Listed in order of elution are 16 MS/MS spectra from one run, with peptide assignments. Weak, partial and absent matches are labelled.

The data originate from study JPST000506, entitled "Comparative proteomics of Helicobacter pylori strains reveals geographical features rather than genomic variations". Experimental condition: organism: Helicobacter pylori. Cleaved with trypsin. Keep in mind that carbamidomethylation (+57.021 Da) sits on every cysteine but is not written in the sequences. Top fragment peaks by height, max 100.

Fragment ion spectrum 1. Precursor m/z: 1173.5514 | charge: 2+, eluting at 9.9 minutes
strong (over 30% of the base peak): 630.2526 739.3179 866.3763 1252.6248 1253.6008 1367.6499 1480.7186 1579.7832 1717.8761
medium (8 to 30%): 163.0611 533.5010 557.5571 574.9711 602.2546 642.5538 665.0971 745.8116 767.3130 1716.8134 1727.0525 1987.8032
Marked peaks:
y(11): 1252.6248
y(12) +D: 1367.6499
y(13) +I: 1480.7186
y(14) +V: 1579.7832
b(5): 630.2526
b(6) +H: 767.3130
b(7) +V: 866.3763
a(5): 602.2546
a(6): 739.3179
Best match: TEDFHHVIDNNLTSAFIGCR
Chance of being right: 0.90
Precursor neutral mass: 2345.088 Da

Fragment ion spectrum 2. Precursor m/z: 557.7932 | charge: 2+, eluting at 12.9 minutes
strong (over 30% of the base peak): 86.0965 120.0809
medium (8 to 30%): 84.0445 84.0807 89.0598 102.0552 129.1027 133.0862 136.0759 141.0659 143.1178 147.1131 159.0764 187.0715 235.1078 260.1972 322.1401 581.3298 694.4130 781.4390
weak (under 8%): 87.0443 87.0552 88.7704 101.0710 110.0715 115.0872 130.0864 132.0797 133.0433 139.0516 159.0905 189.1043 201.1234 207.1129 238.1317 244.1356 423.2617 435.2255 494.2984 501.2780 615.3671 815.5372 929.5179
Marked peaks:
y(1) +K: 147.1131
y(2) +L: 260.1972
y(3) +Y: 423.2617
y(4) +A: 494.2984
y(5) +S: 581.3298
y(6) +L: 694.4130
y(7) +S: 781.4390
b(2) +AD: 187.0715
y(1)-H2O: 129.1027
y(1)-NH3: 130.0864
a(2): 159.0764
int SL: 201.1234
int FS-CO: 207.1129
int FS: 235.1078
int SAY: 322.1401
int FSLS: 435.2255
immonium K-NH3: 84.0807
immonium L/I: 86.0965
immonium F: 120.0809
immonium Y: 136.0759
Best match: ADFSLSAYLK
Chance of being right: 0.99
Precursor neutral mass: 1113.572 Da

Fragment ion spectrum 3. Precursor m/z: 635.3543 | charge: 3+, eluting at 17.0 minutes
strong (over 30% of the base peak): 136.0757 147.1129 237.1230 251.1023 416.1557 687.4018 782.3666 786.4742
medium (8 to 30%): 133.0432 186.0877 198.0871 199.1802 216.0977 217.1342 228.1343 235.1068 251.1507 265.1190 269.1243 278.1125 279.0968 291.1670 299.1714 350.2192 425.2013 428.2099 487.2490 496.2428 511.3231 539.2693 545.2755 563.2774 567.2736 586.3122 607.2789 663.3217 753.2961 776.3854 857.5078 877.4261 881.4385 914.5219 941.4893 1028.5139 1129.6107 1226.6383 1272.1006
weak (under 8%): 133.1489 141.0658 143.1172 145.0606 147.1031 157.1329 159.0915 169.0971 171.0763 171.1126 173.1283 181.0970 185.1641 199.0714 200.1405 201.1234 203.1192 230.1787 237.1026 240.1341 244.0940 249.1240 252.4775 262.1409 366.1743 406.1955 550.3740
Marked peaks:
y(1) +K: 147.1129
y(6): 687.4018
y(7) +V: 786.4742
y(8) +A: 857.5078
y(9) +G: 914.5219
y(12) +GAS: 1129.6107
b(2) +TY: 265.1190
b(5) +NIA: 563.2774
b(5)-H2O: 545.2755
a(2): 237.1230
int GAS-H2O: 198.0871
int GAS: 216.0977
int VGA: 228.1343
int NIA: 299.1714
int GQEL: 428.2099
immonium Y: 136.0757
Best match: TYNIAIVGASGAVGQELIK
Chance of being right: 0.90
Precursor neutral mass: 1903.041 Da

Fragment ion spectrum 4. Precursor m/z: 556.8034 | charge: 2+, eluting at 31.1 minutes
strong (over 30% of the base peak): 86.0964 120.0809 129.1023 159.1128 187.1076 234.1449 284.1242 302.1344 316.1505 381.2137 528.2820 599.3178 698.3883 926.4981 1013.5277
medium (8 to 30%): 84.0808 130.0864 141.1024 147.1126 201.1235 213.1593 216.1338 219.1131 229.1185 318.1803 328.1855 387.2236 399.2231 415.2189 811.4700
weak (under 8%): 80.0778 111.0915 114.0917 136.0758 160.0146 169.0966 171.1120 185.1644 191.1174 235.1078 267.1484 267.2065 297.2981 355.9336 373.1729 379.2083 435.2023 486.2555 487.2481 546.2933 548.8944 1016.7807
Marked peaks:
y(1) +K: 147.1126
y(2) +S: 234.1449
y(3) +F: 381.2137
y(4) +F: 528.2820
y(5) +A: 599.3178
y(6) +V: 698.3883
y(7) +L: 811.4700
y(8) +D: 926.4981
y(9) +S: 1013.5277
b(2) +VS: 187.1076
b(3) +D: 302.1344
b(4) +L: 415.2189
y(1)-H2O: 129.1023
y(1)-NH3: 130.0864
y(2)-H2O: 216.1338
b(2)-H2O: 169.0966
b(3)-H2O: 284.1242
a(2): 159.1128
a(4): 387.2236
int VA: 171.1120
int LV-CO: 185.1644
int AF-CO: 191.1174
int DL-CO: 201.1235
int LV: 213.1593
int AF: 219.1131
int DL: 229.1185
int FS: 235.1078
int SDL: 316.1505
int VAF: 318.1803
int DLV: 328.1855
int DLVA: 399.2231
immonium K-NH3: 84.0808
immonium L/I: 86.0964
immonium F: 120.0809
Best match: VSDLVAFFSK
Chance of being right: 0.99
Precursor neutral mass: 1111.592 Da

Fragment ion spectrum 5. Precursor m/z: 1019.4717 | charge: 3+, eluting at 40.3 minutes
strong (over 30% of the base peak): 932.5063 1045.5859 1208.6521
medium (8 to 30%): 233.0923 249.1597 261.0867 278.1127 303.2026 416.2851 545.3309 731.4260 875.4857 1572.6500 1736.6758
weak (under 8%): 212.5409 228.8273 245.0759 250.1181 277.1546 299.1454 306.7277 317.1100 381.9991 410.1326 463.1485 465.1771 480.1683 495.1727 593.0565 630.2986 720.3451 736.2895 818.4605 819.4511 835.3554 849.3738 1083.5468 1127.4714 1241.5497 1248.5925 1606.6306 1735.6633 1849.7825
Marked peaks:
y(3) +GVK: 303.2026
y(4) +L: 416.2851
y(5) +E: 545.3309
y(7) +SV: 731.4260
y(8) +S: 818.4605
y(9) +G: 875.4857
y(10) +G: 932.5063
y(11) +L: 1045.5859
y(12) +Y: 1208.6521
b(2) +YN: 278.1127
b(4) +SD: 480.1683
b(13): 1606.6306
b(14) +E: 1735.6633
b(2)-NH3: 261.0867
b(4)-NH3: 463.1485
a(2): 250.1181
int DE: 245.0759
int IY-CO: 249.1597
int IY: 277.1546
int NSD: 317.1100
int SDEY: 495.1727
b(14) isotope: 1736.6758
Best match: YNSDEYDIDRYGDEIYLGGSSVELGVK
Chance of being right: 0.99
Precursor neutral mass: 3055.393 Da

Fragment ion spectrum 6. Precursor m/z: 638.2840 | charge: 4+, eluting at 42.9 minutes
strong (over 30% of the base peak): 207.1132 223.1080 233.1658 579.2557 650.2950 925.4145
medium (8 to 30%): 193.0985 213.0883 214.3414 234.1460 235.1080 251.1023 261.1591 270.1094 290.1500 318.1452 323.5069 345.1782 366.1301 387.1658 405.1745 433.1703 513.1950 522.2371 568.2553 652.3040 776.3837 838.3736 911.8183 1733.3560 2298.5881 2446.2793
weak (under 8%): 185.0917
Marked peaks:
y(2) +SK: 234.1460
y(4) +CQ: 522.2371
y(5) +G: 579.2557
y(6) +A: 650.2950
y(8) +ST: 838.3736
y(9) +S: 925.4145
b(2) +LF: 261.1591
y(3)-NH3: 345.1782
a(2): 233.1658
int DP-CO: 185.0917
int FS-CO: 207.1132
int DP: 213.0883
int SY-CO: 223.1080
int FS: 235.1080
int SY: 251.1023
int DPG: 270.1094
int PGY: 318.1452
int SYD: 366.1301
int YDPG: 433.1703
Best match: LFETTGFFSYDPGYSSTAGCQSK
Chance of being right: 0.90
Precursor neutral mass: 2549.107 Da

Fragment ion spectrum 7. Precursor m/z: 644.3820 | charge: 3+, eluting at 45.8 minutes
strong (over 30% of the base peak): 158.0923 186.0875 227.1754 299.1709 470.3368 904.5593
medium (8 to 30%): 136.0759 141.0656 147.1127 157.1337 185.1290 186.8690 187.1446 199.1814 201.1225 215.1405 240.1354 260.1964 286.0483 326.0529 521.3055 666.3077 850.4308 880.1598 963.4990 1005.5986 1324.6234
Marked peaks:
y(1) +K: 147.1127
y(2) +L: 260.1964
y(3)^2 +L: 187.1446
y(4) +P: 470.3368
y(8): 904.5593
y(9) +T: 1005.5986
b(2) +NA: 186.0875
b(3) +I: 299.1709
a(2): 158.0923
int AI-CO: 157.1337
int AI: 185.1290
int LL-CO: 199.1814
int TL: 215.1405
int LL: 227.1754
Best match: NAIATLGTALTPSHLPLLK
Chance of being right: 0.90
Precursor neutral mass: 1930.124 Da

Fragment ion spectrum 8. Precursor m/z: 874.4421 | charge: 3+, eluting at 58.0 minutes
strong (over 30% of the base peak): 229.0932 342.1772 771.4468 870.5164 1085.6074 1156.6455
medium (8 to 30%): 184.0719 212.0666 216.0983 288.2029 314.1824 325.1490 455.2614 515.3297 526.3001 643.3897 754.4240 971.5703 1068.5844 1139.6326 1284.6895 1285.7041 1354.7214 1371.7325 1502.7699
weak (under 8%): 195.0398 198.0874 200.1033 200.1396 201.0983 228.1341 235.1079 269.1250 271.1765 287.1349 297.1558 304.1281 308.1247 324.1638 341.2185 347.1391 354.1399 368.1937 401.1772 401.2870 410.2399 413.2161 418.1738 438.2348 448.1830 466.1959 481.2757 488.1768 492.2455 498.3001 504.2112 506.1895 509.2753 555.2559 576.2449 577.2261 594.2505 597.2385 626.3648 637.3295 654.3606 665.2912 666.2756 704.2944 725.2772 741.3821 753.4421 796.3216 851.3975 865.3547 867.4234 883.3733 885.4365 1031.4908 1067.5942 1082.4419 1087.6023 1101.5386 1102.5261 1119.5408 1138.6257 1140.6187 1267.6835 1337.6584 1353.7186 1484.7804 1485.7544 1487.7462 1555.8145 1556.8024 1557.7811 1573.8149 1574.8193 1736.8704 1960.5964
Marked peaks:
y(2) +LR: 288.2029
y(3) +I: 401.2870
y(4) +N: 515.3297
y(5) +Q: 643.3897
y(6) +Q: 771.4468
y(7) +V: 870.5164
y(8) +T: 971.5703
y(9) +N: 1085.6074
y(10) +A: 1156.6455
y(11) +Q: 1284.6895
y(12) +S: 1371.7325
y(13) +M: 1502.7699
y(14) +A: 1573.8149
y(15) +Y: 1736.8704
b(2) +NN: 229.0932
b(3) +I: 342.1772
b(4) +L: 455.2614
b(5) +A: 526.3001
b(6) +Q: 654.3606
b(7) +S: 741.3821
b(9) +GS: 885.4365
b(11) +YA: 1119.5408
y(2)-NH3: 271.1765
y(4)-NH3: 498.3001
y(5)-NH3: 626.3648
y(6)-NH3: 754.4240
y(9)-H2O: 1067.5942
y(9)-NH3: 1068.5844
y(10)-H2O: 1138.6257
y(11)-NH3: 1267.6835
y(12)-H2O: 1353.7186
y(12)-NH3: 1354.7214
y(13)-H2O: 1484.7804
y(13)-NH3: 1485.7544
y(14)-H2O: 1555.8145
y(14)-NH3: 1556.8024
b(2)-NH3: 212.0666
b(3)-H2O: 324.1638
b(3)-NH3: 325.1490
b(4)-NH3: 438.2348
b(5)-NH3: 509.2753
b(6)-NH3: 637.3295
b(9)-H2O: 867.4234
b(10)-NH3: 1031.4908
b(11)-H2O: 1101.5386
b(11)-NH3: 1102.5261
a(2): 201.0983
a(3): 314.1824
int QS-H2O: 198.0874
int AQ: 200.1033
int NI-CO: 200.1396
int QS: 216.0983
int NI: 228.1341
int YA: 235.1079
int AQS-H2O: 269.1250
int AQS: 287.1349
int GSY: 308.1247
int NIL: 341.2185
int MSQ: 347.1391
int SQAN: 401.1772
int AMSQ: 418.1738
y(14) isotope: 1574.8193
Best match: NNILAQSGSYAMSQANTVQQNILR
Chance of being right: 0.99
Precursor neutral mass: 2620.304 Da

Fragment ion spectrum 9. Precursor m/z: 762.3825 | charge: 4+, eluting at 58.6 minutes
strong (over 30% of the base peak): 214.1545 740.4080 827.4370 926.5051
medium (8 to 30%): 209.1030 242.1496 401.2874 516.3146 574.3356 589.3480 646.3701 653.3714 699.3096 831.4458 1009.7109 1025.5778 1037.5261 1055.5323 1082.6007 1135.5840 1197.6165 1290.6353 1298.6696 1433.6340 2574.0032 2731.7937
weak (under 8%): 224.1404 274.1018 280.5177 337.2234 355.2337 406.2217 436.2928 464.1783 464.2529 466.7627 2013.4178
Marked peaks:
y(3) +ILR: 401.2874
y(4) +D: 516.3146
y(5) +H: 653.3714
y(6) +S: 740.4080
y(7) +S: 827.4370
y(8) +V: 926.5051
y(9) +V: 1025.5778
y(10) +G: 1082.6007
y(11) +D: 1197.6165
y(12) +T: 1298.6696
b(2) +QI: 242.1496
b(3) +L: 355.2337
b(2)-H2O: 224.1404
b(3)-H2O: 337.2234
b(4)-H2O: 436.2928
b(5)-NH3: 574.3356
b(10)-NH3: 1135.5840
a(2): 214.1545
int HA: 209.1030
int TDG: 274.1018
Best match: QILVHADEFVHAGEAMTDGVVSSHDILR
Chance of being right: 0.90
Precursor neutral mass: 3045.501 Da
Apparently also in the isolation window: EFNHPLFVAYAYNAGPGFLR (3+, m/z 761.72): y(5) 589.3480, y(6) 646.3701, y(8) 831.4458, b(9) 1055.5323

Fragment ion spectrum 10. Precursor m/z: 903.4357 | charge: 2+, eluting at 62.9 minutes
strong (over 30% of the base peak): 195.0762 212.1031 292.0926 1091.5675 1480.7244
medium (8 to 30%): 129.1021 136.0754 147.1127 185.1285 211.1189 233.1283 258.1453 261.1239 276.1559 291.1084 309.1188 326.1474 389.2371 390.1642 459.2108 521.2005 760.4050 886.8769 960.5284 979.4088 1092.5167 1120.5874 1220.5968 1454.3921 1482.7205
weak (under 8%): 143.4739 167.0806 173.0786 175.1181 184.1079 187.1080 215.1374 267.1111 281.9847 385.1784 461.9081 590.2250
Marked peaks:
y(1) +K: 147.1127
y(2) +E: 276.1559
y(3) +L: 389.2371
y(6) +EEI: 760.4050
y(8) +SL: 960.5284
y(9) +M: 1091.5675
y(10) +E: 1220.5968
y(12) +PY: 1480.7244
b(2) +NP: 212.1031
b(3) +N: 326.1474
y(1)-H2O: 129.1021
y(2)-H2O: 258.1453
b(2)-NH3: 195.0762
b(3)-NH3: 309.1188
a(2): 184.1079
int PY-CO: 233.1283
int PY: 261.1239
int PYE: 390.1642
int SLEE: 459.2108
immonium Y: 136.0754
Best match: NPNPYEMSLEEILEK
Chance of being right: 0.99
Precursor neutral mass: 1804.857 Da

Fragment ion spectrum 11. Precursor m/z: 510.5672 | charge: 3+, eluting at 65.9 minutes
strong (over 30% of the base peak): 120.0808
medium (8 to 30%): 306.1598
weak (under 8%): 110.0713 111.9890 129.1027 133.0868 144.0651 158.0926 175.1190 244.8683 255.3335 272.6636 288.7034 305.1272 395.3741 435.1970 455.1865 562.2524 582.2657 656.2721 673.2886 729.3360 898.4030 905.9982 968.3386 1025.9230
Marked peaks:
y(1) +R: 175.1190
y(2) +M: 306.1598
y(3) +E: 435.1970
y(4) +F: 582.2657
y(5) +F: 729.3360
b(4): 455.1865
b(6) +FA: 673.2886
y(1)-NH3: 158.0926
b(6)-NH3: 656.2721
immonium F: 120.0808
Best match: NPNEFAQFFEMR
Chance of being right: 0.99
Precursor neutral mass: 1528.680 Da

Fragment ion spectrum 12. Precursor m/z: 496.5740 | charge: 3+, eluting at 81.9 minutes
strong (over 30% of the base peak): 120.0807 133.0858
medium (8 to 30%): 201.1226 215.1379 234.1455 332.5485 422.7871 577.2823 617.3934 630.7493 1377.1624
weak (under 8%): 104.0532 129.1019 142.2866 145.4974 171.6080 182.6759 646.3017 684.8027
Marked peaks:
y(2) +SK: 234.1455
y(5) +DID: 577.2823
y(1)-H2O: 129.1019
a(2): 215.1379
immonium M: 104.0532
immonium F: 120.0807
Best match: ELVSMFGFDIDSK
Chance of being right: 0.60
Runners-up: anything else (0.40)
Precursor neutral mass: 1486.700 Da

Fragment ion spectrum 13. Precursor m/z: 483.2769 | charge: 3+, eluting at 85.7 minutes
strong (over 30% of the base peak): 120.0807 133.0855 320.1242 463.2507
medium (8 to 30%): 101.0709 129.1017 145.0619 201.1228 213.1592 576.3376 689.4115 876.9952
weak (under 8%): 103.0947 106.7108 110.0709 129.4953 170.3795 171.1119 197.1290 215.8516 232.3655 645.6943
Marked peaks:
y(4): 463.2507
y(5) +I: 576.3376
y(6) +L: 689.4115
b(3) +DGF: 320.1242
y(1)-H2O: 129.1017
a(2): 145.0619
int IS: 201.1228
int IV: 213.1592
immonium Q: 101.0709
immonium F: 120.0807
Best match: DGFIVVQLISQTK
Chance of being right: 0.90
Precursor neutral mass: 1446.809 Da

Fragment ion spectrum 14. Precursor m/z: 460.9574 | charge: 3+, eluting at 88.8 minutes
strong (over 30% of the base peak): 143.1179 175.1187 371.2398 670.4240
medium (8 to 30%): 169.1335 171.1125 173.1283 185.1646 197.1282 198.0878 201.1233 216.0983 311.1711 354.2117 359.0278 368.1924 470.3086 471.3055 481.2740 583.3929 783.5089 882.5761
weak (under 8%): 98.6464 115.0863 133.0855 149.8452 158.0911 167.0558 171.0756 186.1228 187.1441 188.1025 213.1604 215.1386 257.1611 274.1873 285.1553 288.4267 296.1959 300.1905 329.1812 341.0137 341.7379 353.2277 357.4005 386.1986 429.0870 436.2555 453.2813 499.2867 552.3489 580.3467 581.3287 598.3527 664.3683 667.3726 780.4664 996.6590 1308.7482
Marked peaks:
y(1) +R: 175.1187
y(2) +V: 274.1873
y(3) +P: 371.2398
y(3)^2: 186.1228
y(4) +V: 470.3086
y(5) +L: 583.3929
y(6) +S: 670.4240
y(7) +L: 783.5089
y(8) +V: 882.5761
b(2) +GL: 171.1125
b(3) +N: 285.1553
b(4) +T: 386.1986
b(5) +I: 499.2867
b(6) +V: 598.3527
y(1)-NH3: 158.0911
y(3)-H2O: 353.2277
y(3)-NH3: 354.2117
y(4)-NH3: 453.2813
b(4)-H2O: 368.1924
b(5)-H2O: 481.2740
b(6)-H2O: 580.3467
b(6)-NH3: 581.3287
b(8)-H2O: 780.4664
a(2): 143.1179
a(3): 257.1611
int VP-CO: 169.1335
int LS-CO: 173.1283
int IV-CO: 185.1646
int TI-CO: 187.1441
int NT-CO: 188.1025
int VP: 197.1282
int NT-H2O: 198.0878
int LS: 201.1233
int IV: 213.1604
int TI: 215.1386
int NT: 216.0983
int VPV: 296.1959
int VLS: 300.1905
int LNT-H2O: 311.1711
int LNT: 329.1812
Best match: GLNTIVLSLVPVR
Chance of being right: 0.99
Precursor neutral mass: 1379.850 Da

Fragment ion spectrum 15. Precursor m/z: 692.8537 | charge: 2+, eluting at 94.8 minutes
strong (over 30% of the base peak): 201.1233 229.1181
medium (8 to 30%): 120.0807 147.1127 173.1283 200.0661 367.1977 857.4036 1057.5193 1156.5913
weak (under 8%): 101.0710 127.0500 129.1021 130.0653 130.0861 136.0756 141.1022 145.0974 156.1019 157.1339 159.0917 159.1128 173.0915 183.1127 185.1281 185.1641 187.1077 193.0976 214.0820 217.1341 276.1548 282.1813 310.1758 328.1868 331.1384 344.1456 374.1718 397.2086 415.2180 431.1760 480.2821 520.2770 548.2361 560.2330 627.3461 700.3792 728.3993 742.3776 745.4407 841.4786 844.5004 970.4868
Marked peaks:
y(1) +K: 147.1127
y(2) +Y: 310.1758
y(3) +G: 367.1977
y(4) +L: 480.2821
y(5) +F: 627.3461
y(6) +D: 742.3776
y(7) +D: 857.4036
y(8) +I: 970.4868
y(9) +S: 1057.5193
y(10) +V: 1156.5913
b(2) +DI: 229.1181
b(3) +V: 328.1868
b(4) +S: 415.2180
y(1)-H2O: 129.1021
y(1)-NH3: 130.0861
b(4)-H2O: 397.2086
a(2): 201.1233
int VS-CO: 159.1128
int VS: 187.1077
int IDD: 344.1456
int SIDD: 431.1760
immonium F: 120.0807
immonium Y: 136.0756
Best match: DIVSIDDFLGYK
Chance of being right: 0.99
Precursor neutral mass: 1383.693 Da

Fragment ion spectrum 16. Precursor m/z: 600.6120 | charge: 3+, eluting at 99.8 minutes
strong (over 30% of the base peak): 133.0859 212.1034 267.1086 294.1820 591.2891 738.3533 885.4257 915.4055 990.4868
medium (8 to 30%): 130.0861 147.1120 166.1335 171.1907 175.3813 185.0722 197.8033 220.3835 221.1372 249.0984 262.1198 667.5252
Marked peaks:
y(1) +K: 147.1120
y(2) +F: 294.1820
y(7): 915.4055
b(2) +EH: 267.1086
b(5) +PNL: 591.2891
b(6) +F: 738.3533
b(7) +F: 885.4257
y(1)-NH3: 130.0861
b(2)-H2O: 249.0984
int PN: 212.1034
int FN: 262.1198
Best match: EHPNLFFNFDNMFK
Chance of being right: 0.90
Precursor neutral mass: 1798.814 Da